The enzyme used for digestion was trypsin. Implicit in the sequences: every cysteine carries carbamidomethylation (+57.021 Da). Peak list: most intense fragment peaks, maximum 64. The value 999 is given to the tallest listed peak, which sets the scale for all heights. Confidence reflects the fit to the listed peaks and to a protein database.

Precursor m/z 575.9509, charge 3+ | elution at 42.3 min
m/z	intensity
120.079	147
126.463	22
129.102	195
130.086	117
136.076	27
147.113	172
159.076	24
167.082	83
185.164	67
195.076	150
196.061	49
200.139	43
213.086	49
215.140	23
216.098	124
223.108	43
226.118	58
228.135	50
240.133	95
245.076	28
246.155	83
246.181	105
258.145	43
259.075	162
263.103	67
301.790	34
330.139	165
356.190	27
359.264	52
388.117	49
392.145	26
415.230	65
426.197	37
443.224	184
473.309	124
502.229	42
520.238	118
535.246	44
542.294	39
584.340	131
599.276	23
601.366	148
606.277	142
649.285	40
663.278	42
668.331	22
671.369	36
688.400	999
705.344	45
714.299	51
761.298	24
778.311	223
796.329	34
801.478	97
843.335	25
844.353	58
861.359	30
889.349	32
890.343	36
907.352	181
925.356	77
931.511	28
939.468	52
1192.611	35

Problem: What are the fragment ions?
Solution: 147.113 [y1 +K] | 246.181 [y2 +V] | 359.264 [y3 +L] | 473.309 [y4 +N] | 601.366 [y5 +Q] | 688.400 [y6 +S] | 801.478 [y7 +I] | 1192.611 [y10 +FDE] | 796.329 [b6] | 925.356 [b7 +E] | 129.102 [y1-H2O] | 130.086 [y1-NH3] | 584.340 [y5-NH3] | 671.369 [y6-NH3] | 213.086 [b2-CH4SO] | 259.075 [b2-H2O] | 388.117 [b3-H2O] | 663.278 [b5-H2O] | 778.311 [b6-H2O] | 861.359 [b7-CH4SO] | 907.352 [b7-H2O] | 200.139 [internal-NL-CO] | 216.098 [internal-SQ] | 228.135 [internal-NL] | 240.133 [internal-EK-H2O] | 245.076 [internal-DE] | 258.145 [internal-EK] | 263.103 [internal-FD] | 330.139 [internal-SQN] | 356.190 [internal-QNL] | 392.145 [internal-FDE] | 443.224 [internal-ISQN] | 520.238 [internal-EKFD] | 120.079 [imm F]

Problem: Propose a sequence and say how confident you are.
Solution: EM(ox)EKFDEISQNLVK [99%]

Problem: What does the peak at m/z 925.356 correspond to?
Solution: At m/z 925.356 the ion is b7, which denotes the first 7 residues (EMEKFDE), charge 1+.

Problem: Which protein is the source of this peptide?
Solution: NB-ARC domain-containing protein (SMACR_07009, A0A8S8ZT24), residues 173 to 186.